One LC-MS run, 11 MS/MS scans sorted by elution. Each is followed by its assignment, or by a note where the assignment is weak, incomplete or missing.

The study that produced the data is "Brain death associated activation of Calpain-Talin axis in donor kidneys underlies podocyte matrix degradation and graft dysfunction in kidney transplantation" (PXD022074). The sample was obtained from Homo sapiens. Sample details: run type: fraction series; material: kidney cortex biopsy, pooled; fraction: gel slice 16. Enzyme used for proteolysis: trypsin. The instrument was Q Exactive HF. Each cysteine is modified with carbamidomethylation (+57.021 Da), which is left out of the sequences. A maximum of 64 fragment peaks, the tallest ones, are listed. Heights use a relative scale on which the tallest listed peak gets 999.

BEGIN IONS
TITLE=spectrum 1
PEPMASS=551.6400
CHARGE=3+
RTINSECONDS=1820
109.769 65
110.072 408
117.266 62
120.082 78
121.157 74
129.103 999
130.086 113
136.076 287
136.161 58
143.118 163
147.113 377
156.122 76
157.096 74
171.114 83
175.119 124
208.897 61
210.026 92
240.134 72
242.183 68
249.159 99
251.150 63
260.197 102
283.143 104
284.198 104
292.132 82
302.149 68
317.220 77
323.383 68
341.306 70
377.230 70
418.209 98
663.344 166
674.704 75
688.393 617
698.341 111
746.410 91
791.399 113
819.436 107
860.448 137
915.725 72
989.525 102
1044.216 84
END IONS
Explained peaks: none
Best hit: no confident match

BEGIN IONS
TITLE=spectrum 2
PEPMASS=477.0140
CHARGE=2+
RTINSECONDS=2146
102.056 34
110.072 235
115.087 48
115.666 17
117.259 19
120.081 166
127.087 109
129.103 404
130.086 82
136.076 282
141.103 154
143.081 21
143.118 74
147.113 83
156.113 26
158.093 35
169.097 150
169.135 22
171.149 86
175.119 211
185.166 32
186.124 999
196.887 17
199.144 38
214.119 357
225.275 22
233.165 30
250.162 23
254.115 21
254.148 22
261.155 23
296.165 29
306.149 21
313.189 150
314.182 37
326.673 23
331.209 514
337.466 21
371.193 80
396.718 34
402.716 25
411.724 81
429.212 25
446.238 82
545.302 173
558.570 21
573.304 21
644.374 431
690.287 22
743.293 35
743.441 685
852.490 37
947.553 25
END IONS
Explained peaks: none
Best hit: not identified

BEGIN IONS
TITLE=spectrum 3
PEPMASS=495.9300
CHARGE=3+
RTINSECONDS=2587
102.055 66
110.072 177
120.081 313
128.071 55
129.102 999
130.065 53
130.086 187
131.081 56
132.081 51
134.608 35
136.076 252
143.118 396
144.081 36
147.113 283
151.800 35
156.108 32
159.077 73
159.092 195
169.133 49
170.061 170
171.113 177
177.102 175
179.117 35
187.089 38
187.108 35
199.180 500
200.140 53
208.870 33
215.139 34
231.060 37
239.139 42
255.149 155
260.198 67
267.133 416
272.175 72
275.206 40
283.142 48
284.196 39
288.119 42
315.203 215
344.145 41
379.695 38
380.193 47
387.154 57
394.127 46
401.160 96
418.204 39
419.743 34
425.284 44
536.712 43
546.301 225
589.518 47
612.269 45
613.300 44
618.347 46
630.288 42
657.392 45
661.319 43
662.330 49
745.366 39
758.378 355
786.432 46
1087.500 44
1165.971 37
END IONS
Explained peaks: none
Best hit: unassigned

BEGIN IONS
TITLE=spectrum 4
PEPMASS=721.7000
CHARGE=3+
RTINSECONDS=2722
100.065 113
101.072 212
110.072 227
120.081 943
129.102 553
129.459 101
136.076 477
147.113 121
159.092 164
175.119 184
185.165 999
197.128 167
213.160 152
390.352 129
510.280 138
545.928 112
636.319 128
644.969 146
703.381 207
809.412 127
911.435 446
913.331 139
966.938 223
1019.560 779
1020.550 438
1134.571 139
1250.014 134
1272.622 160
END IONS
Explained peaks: none
Best hit: no confident match

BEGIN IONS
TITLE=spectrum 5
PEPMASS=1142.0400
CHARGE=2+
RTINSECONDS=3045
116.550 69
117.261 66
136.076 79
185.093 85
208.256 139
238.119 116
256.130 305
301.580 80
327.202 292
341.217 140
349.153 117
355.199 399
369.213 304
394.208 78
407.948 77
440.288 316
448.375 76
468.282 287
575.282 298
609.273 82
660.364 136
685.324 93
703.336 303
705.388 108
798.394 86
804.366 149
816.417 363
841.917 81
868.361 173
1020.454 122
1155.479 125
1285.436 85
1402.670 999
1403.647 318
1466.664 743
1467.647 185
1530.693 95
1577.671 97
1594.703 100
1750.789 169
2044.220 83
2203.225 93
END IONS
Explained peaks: none
Best hit: unidentified

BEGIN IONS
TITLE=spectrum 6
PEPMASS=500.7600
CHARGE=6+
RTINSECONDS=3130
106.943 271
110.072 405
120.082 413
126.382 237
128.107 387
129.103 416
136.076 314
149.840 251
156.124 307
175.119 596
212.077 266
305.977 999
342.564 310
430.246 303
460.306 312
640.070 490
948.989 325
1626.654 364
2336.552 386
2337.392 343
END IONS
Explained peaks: none
Best hit: unknown

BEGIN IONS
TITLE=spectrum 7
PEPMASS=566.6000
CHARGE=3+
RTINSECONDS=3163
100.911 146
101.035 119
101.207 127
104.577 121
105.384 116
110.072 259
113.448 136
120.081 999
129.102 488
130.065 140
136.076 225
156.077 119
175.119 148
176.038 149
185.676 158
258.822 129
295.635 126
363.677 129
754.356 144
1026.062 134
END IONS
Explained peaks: none
Best hit: unknown

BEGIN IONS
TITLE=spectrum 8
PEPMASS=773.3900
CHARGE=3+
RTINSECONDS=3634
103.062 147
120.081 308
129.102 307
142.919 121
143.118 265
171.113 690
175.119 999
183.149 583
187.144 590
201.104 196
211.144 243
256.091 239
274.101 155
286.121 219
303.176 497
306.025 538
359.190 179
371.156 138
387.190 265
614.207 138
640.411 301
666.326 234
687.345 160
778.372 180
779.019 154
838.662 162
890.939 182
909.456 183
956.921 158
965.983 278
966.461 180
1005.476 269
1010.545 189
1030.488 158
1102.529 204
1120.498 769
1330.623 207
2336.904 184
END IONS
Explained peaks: none
Best hit: no peptide assigned

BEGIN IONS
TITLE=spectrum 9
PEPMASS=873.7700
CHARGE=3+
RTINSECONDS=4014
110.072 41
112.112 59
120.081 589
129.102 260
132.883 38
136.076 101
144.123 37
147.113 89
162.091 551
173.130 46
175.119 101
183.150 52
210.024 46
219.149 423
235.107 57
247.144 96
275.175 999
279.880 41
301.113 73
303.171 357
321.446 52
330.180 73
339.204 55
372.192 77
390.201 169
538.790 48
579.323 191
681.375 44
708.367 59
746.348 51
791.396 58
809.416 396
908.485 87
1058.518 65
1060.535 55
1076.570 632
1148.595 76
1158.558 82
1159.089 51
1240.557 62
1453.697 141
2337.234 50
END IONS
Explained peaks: none
Best hit: unknown

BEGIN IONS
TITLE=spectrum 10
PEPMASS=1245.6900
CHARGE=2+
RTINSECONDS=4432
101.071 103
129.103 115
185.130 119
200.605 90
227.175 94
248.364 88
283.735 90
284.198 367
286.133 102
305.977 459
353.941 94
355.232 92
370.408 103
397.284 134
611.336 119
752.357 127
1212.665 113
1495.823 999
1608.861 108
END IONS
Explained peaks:
mz,ion
1495.823,y13
611.336,y5
129.103,y1-H2O
1212.665,y10
101.071,imm(Q)
227.175,b2
355.232,b3
Best hit: LLQDQGLNIPSVVNFQIISTYK - 60%

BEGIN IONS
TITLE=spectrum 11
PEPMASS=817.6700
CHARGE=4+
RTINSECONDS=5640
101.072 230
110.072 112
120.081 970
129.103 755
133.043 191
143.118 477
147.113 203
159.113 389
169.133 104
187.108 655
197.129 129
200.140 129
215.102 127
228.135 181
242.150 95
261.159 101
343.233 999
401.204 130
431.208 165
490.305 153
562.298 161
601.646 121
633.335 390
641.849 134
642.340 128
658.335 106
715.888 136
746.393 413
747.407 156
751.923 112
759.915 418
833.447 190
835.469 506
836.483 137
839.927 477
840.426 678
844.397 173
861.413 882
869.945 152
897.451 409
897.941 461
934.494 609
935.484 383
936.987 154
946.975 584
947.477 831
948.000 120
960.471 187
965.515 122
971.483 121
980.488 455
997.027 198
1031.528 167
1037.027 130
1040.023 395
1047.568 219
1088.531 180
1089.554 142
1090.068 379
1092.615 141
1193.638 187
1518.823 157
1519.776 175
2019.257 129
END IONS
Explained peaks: none
Best hit: unidentified